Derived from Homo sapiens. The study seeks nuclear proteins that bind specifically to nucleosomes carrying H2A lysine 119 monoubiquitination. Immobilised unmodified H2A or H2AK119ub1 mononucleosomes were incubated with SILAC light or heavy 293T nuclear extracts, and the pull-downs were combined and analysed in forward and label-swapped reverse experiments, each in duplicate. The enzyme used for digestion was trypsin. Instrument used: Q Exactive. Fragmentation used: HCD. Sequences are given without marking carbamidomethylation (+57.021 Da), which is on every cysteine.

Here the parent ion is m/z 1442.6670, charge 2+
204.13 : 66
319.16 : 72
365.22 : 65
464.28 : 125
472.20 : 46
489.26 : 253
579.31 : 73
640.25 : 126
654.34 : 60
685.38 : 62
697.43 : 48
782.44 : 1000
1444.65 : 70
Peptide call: EENDLGLFGYWQTEEYQPPVAVDGK
Estimated probability: 60%
Lower-ranked matches: something else - 40%
Peak identities:
204.13 : 66 = y2
319.16 : 72 = y3
365.22 : 65 = PPVA internal
464.28 : 125 = PPVAV internal
472.20 : 46 = ENDL internal
489.26 : 253 = y5
579.31 : 73 = PPVAVD internal
640.25 : 126 = b6-18
654.34 : 60 = unknown
685.38 : 62 = unknown
697.43 : 48 = unknown
782.44 : 1000 = y8
1444.65 : 70 = unknown